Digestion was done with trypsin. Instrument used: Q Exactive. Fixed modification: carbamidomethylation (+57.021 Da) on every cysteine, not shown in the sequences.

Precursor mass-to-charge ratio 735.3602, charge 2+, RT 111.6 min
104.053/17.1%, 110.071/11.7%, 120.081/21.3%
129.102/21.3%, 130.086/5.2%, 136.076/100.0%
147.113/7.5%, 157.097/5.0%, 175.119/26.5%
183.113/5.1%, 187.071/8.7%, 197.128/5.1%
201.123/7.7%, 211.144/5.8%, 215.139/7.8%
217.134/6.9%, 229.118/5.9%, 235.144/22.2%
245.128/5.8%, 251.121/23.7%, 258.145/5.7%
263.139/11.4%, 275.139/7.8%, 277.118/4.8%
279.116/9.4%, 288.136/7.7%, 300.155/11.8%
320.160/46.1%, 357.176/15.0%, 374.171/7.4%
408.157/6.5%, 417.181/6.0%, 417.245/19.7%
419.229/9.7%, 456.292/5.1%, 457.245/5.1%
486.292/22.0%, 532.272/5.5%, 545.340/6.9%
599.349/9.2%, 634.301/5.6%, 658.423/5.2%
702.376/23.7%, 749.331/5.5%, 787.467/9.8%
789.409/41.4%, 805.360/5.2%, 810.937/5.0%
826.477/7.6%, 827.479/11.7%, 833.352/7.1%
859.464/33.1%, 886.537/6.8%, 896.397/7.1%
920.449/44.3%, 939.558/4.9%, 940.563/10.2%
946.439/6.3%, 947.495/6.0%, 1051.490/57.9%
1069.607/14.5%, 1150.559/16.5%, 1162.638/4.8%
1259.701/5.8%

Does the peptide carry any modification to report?
No.

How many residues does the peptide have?
The peptide is 13 residues long.

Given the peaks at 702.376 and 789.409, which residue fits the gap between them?
Delta = 87.033; match: serine (S) (residue mass 87.032).

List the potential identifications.
GVYVMMSGLDLER
Match confidence: 0.99

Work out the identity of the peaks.
imm Y = 136.08 | y9+ = 1051.49 | b3+ = 320.16 | y8+ = 920.45 | y7+ = 789.41 | y1+ = 175.12 | y6+ = 702.38 | int(VY-CO) = 235.14 | a2+ = 129.10 | y3+ = 417.25 | imm M = 104.05 | y10+ = 1150.56 | int(VY) = 263.14 | b4+ = 419.23 | int(LD-CO) = 201.12 | int(LD) = 229.12 | int(SGL) = 258.15 | y4+ = 532.27 | b2+ = 157.10

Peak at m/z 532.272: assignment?
mz=532.272; ion=y4+; description=the last 4 residues (DLER), charge 1+